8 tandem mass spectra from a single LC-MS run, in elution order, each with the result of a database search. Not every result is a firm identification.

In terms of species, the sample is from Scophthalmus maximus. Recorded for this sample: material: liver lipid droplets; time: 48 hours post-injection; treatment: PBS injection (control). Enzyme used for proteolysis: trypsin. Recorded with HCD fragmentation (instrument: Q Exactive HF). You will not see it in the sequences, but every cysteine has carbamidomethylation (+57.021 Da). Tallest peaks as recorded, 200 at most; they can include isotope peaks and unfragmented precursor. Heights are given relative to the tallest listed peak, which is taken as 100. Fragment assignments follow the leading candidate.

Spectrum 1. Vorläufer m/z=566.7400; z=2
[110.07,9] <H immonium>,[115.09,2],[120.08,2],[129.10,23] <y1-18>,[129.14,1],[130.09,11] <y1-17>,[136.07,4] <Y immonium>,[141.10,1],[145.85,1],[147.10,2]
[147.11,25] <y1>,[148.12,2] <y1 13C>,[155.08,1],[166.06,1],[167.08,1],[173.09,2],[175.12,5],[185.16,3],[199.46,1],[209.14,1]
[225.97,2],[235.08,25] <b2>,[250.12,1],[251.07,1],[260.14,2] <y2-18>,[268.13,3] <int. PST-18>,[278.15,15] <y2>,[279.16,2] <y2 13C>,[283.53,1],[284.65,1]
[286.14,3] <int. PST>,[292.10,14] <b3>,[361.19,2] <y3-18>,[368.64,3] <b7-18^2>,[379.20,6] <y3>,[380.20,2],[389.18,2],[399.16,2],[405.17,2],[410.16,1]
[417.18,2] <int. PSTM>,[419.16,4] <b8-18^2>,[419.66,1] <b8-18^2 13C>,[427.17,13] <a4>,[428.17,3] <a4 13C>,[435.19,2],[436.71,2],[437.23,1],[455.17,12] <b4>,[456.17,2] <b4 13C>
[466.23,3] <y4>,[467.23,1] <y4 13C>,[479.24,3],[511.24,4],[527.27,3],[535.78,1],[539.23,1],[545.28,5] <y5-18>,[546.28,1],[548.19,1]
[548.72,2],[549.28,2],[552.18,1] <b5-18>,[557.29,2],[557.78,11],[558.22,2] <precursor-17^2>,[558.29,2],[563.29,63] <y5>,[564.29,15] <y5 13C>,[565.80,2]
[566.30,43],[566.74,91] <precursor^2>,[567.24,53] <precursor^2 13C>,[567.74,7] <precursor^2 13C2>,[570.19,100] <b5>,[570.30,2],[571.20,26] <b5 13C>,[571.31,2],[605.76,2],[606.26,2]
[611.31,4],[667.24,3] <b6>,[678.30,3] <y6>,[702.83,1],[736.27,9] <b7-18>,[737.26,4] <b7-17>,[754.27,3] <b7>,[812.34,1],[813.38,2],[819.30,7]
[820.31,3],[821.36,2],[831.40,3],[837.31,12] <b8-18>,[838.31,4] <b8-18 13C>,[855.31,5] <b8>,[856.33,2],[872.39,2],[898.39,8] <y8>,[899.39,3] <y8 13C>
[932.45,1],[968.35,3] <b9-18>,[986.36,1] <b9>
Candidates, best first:
1. HN[-17.0265]GYDPSTMK (likely, 75%)

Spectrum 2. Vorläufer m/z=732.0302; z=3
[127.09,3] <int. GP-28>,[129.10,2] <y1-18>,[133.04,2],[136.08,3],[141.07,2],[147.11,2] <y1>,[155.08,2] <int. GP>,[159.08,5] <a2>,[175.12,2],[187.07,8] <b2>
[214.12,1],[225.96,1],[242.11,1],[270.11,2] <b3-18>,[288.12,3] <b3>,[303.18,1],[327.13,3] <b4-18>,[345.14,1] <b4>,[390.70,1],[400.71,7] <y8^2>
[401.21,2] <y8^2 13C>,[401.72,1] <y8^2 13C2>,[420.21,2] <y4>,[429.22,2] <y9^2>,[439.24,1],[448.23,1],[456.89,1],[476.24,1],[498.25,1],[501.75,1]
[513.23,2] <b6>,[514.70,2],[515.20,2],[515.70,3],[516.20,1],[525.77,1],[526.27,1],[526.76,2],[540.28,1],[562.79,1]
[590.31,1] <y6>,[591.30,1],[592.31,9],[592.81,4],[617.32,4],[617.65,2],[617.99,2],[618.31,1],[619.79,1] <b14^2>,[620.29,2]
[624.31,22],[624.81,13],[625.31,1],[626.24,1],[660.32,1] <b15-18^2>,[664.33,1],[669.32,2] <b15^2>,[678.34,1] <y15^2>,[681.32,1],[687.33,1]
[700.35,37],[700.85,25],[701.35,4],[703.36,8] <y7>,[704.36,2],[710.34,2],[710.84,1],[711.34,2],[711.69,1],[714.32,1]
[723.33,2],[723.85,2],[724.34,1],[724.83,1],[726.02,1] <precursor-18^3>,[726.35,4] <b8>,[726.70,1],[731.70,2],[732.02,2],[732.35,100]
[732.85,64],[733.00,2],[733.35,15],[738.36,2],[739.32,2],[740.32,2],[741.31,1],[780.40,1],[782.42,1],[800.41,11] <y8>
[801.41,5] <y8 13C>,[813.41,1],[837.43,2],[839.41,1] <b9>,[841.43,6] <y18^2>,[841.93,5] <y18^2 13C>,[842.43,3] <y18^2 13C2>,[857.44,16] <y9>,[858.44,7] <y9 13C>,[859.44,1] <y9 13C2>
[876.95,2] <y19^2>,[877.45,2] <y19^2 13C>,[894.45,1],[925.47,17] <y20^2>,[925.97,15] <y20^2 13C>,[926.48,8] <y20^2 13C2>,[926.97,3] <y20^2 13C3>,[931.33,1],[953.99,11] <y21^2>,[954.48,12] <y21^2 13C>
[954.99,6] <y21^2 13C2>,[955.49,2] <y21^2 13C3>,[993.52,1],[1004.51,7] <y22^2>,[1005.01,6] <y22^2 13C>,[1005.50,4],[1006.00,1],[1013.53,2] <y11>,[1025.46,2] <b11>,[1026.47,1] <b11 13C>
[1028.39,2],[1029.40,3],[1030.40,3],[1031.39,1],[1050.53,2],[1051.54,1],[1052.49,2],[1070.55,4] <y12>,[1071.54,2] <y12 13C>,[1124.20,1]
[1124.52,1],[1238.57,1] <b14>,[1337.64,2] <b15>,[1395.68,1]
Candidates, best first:
1. GETGPAGRP[+15.9949]GEVGGVGPP[+15.9949]GLSGEK (likely, 70%)

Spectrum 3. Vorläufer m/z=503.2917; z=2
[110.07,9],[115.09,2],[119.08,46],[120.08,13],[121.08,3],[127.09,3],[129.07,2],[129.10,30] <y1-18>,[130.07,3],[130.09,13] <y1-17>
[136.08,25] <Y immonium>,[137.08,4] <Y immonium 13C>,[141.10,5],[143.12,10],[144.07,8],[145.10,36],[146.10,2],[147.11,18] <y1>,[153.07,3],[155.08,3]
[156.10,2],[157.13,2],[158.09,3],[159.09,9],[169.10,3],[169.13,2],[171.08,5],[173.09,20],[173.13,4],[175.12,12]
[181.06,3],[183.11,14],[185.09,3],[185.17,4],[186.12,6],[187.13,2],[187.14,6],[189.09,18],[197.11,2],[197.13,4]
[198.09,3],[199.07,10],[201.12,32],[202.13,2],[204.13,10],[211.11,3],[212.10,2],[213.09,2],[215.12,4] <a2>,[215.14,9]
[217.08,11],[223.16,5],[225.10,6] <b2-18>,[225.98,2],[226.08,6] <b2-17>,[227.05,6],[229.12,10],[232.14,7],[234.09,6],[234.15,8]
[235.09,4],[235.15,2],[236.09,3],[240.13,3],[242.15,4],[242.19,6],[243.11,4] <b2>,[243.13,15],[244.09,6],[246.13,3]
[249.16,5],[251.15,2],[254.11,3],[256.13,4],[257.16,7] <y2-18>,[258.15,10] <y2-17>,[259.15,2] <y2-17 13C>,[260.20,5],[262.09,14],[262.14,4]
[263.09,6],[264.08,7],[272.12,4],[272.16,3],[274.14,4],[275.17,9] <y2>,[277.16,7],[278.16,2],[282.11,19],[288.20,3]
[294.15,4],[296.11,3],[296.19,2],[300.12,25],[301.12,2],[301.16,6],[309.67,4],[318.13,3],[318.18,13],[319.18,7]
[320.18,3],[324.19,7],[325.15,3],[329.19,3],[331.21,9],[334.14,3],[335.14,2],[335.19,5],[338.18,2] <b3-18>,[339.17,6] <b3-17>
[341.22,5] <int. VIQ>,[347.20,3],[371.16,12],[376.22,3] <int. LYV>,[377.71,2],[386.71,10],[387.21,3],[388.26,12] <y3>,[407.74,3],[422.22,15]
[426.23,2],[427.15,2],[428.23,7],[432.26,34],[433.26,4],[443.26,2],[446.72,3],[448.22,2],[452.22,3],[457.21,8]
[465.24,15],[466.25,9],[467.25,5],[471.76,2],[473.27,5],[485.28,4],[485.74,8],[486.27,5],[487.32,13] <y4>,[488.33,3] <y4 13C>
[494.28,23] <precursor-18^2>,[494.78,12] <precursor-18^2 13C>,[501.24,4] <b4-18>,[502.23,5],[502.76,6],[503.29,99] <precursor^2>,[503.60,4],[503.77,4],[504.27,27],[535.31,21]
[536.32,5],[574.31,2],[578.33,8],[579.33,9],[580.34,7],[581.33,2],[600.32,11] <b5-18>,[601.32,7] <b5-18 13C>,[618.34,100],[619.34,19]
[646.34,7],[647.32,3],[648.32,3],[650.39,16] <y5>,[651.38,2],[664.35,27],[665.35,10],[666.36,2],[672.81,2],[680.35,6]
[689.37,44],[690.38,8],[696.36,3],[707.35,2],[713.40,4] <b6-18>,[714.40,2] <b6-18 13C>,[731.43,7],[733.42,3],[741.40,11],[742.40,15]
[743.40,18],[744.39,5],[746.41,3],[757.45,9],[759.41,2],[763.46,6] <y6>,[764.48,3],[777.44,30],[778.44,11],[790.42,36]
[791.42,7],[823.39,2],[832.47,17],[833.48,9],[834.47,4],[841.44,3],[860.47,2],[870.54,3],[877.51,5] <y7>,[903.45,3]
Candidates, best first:
1. QNLYVIQK (near certain, 99%)
Molecular formula: C46H76N12O13
Theoretical neutral mass: 1004.5655 Da
Precursor mass error: +3.3 ppm
Matched intensity: 21%
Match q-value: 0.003
Cleavage: one end was not made by the enzyme
Order not fixed by the main ion series: none

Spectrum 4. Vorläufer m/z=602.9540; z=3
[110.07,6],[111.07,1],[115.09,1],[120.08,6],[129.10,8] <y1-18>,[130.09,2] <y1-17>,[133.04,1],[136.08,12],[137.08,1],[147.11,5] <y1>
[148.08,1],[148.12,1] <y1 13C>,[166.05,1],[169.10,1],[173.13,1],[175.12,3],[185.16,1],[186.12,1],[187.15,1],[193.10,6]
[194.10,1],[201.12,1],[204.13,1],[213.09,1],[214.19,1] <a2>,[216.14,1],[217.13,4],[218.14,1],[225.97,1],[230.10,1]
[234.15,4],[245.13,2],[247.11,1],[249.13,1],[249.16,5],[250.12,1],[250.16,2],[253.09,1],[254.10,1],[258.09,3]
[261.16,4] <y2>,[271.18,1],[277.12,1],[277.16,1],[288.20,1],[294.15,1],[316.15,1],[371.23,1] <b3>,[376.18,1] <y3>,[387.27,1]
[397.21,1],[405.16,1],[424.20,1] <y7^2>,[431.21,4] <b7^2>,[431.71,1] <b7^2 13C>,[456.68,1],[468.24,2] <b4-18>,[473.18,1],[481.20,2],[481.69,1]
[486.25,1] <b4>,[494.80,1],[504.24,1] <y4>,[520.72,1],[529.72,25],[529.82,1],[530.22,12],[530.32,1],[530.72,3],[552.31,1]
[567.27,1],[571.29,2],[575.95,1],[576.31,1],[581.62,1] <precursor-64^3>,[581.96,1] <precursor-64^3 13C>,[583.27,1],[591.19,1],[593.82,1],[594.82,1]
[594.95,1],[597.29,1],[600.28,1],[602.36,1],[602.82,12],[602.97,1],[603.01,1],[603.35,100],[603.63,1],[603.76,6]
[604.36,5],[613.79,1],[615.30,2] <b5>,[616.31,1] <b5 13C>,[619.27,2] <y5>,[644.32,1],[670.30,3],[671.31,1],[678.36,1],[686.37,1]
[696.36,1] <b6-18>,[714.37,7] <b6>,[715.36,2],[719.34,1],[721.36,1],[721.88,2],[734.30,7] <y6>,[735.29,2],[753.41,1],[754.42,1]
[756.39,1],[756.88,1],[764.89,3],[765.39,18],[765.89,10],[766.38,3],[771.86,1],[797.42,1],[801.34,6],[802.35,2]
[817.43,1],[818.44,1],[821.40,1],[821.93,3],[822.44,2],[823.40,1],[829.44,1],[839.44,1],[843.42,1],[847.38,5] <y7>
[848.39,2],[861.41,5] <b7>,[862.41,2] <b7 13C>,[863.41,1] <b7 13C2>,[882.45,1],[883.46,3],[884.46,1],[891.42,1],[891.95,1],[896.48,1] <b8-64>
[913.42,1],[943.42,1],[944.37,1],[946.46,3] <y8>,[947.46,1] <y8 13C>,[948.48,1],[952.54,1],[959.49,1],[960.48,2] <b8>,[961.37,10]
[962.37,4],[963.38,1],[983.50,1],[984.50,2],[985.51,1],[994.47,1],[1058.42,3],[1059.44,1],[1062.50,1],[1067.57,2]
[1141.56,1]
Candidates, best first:
1. KIEDEVM[+15.9949]VLDDQN[+0.9840]NK (very likely, 90%)
2. KIEDEVM[+15.9949]VLDDQNN[+0.9840]K (long shot, 10%)
Molecular formula: C74H123N19O31S
Theoretical neutral mass: 1805.8353 Da
Precursor mass error: +2.7 ppm
Matched intensity: 16%
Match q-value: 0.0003
Order not fixed by the main ion series: K1-E3

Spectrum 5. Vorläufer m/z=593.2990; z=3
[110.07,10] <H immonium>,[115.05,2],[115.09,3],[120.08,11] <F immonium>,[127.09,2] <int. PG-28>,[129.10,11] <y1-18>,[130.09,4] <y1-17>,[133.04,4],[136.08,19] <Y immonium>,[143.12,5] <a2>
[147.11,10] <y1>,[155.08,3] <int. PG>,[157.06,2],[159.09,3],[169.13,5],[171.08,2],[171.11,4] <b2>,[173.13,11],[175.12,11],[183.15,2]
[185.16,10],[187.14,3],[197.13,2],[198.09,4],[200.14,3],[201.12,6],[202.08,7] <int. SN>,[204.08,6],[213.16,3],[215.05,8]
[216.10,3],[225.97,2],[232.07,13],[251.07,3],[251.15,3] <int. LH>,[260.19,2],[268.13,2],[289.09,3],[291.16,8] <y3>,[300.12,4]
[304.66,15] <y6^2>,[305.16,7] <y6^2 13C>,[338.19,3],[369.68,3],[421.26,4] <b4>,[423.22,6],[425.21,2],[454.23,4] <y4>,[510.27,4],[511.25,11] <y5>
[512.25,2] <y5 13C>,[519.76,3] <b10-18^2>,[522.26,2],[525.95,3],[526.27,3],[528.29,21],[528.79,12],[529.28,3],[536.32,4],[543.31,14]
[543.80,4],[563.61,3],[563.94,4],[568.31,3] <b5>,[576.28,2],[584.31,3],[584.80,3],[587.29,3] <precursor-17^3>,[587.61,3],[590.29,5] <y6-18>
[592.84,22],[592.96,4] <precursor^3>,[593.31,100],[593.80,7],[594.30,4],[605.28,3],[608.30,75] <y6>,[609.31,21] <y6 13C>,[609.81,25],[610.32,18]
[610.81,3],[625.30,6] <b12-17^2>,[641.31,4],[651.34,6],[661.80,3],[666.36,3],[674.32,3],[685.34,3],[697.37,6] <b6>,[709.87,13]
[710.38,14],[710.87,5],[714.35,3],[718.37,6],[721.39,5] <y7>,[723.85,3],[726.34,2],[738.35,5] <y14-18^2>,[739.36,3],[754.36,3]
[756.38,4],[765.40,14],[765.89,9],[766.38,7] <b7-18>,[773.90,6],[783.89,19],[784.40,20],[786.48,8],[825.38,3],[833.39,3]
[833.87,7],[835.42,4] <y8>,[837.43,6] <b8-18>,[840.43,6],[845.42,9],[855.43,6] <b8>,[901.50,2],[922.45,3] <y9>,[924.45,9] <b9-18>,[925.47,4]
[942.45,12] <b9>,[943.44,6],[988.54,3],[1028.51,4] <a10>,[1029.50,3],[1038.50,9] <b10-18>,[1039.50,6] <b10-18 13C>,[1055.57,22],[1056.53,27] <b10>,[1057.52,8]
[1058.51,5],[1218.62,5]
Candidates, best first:
1. VALHFESASNLPGYSGK isolated at M+1 (very likely, 90%)
Molecular formula: C80H121N21O25
Theoretical neutral mass: 1775.8842 Da
Matched intensity: 36%
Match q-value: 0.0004
Order not fixed by the main ion series: V1-A2, L3-H4, S7-A8, S15-G16

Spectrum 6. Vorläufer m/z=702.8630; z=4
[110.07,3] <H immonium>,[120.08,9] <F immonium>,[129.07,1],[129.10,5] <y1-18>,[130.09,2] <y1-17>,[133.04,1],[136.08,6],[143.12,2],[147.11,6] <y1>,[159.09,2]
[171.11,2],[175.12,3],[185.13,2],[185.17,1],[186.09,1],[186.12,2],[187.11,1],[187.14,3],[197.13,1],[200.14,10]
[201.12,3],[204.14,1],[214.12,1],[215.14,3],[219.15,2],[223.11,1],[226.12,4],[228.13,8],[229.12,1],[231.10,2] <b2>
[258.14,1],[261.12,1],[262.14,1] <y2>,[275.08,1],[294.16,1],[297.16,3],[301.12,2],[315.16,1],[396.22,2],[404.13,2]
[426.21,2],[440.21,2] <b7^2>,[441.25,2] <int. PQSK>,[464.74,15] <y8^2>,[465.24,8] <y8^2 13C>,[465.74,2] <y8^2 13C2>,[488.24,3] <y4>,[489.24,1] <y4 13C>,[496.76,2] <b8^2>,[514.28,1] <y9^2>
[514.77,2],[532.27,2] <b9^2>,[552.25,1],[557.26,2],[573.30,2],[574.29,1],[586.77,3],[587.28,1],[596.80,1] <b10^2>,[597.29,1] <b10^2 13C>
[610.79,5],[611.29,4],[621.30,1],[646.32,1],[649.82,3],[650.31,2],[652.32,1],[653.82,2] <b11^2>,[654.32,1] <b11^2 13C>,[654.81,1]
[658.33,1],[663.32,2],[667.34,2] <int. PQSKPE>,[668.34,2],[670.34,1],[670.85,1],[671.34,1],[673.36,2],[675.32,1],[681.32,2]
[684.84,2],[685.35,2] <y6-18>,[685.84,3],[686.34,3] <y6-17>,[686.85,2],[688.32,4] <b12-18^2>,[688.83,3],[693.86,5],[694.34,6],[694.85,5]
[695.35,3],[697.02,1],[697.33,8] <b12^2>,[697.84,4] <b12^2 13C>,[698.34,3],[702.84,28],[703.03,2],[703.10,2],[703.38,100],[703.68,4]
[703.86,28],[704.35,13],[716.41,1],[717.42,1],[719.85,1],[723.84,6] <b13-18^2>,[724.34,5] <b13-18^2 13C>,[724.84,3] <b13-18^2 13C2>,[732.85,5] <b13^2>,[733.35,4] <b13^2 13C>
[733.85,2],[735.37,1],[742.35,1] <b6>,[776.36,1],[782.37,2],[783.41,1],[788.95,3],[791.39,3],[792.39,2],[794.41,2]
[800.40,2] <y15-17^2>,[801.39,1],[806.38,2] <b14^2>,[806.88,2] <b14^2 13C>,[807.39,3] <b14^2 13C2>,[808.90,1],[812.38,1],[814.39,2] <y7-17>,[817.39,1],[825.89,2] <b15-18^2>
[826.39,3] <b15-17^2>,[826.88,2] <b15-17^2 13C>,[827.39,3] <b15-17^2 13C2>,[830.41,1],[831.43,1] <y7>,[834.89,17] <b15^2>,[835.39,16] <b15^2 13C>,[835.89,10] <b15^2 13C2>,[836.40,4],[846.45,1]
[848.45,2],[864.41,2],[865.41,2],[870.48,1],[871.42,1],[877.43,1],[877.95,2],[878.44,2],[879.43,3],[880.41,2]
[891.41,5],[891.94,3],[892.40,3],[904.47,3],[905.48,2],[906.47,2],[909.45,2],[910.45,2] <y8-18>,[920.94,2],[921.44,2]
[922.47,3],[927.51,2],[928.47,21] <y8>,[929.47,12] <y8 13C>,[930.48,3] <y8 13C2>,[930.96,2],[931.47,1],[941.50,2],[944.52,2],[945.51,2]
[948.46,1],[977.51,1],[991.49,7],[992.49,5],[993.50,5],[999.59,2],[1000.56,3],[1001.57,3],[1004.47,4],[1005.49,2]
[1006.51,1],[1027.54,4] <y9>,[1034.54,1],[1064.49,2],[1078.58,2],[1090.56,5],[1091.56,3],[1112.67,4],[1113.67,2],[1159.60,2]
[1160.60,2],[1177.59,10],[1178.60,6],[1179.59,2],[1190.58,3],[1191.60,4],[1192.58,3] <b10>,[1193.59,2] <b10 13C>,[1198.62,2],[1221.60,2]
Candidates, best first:
1. TELHFNHLAENSAFGIVPQSKPEDK (very likely, 90%)
Molecular formula: C125H190N34O40
Theoretical neutral mass: 2807.3879 Da
Precursor mass error: +12.5 ppm
Matched intensity: 31%
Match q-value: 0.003
Order not fixed by the main ion series: T1-E2, L3-N6, Q19-K21, P22-E23

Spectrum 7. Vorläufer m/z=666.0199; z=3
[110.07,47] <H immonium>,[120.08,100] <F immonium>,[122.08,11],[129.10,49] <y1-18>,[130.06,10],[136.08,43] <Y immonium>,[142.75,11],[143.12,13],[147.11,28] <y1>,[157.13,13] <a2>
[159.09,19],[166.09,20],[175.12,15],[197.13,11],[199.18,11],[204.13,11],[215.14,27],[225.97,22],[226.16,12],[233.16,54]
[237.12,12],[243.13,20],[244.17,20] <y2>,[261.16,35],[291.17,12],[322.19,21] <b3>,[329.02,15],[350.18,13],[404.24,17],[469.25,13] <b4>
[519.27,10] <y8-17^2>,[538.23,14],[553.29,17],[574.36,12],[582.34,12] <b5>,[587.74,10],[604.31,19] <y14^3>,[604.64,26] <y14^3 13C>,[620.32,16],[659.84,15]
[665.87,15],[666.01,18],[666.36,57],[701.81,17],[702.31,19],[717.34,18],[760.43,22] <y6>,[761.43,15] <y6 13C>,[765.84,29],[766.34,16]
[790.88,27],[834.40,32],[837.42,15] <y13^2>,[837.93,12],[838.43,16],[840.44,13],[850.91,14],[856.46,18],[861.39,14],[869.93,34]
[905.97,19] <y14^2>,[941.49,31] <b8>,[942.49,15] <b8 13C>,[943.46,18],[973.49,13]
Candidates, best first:
1. ALHFLLMDYMM[+15.9949]LQKPK isolated at M+1 (likely, 75%)
2. ALHFLLMDYM[+15.9949]MLQKPK isolated at M+1 (long shot, 15%)

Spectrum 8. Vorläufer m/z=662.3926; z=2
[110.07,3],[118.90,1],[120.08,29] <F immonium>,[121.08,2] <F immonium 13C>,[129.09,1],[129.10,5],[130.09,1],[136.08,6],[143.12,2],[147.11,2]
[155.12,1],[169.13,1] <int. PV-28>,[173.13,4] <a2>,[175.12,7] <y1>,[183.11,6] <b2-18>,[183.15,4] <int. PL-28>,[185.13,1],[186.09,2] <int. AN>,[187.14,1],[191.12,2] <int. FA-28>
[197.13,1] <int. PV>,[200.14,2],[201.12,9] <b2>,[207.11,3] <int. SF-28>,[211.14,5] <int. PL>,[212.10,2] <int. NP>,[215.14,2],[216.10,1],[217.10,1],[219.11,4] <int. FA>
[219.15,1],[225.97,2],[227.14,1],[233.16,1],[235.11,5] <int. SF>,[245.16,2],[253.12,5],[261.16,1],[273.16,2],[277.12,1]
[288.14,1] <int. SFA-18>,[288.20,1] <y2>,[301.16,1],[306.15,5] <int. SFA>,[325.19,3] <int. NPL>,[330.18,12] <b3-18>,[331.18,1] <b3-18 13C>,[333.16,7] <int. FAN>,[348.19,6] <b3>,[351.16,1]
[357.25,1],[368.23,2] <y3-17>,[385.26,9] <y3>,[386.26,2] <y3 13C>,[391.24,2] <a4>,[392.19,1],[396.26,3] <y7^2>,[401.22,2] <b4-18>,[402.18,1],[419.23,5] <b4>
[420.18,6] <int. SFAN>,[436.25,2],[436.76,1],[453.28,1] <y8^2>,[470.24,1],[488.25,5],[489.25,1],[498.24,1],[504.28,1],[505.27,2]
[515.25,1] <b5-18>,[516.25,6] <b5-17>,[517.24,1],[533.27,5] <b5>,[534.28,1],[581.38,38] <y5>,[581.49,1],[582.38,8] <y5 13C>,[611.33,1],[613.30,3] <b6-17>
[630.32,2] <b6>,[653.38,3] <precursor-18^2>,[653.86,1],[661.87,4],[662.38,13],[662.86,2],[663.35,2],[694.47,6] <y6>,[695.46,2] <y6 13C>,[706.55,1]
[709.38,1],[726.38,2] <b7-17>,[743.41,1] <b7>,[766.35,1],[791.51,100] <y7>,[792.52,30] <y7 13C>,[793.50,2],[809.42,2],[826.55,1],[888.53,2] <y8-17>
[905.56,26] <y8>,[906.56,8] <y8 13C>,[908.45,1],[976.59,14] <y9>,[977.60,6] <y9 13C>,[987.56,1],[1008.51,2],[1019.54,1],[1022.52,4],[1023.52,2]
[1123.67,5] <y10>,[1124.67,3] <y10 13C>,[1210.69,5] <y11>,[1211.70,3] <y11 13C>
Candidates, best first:
1. ISFANPLPVPLR (near certain, 99%)
Molecular formula: C63H102N16O15
Theoretical neutral mass: 1322.7711 Da
Precursor mass error: -0.3 ppm
Matched intensity: 79%
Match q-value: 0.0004
Cleavage: one end was not made by the enzyme
Order not fixed by the main ion series: P8-V9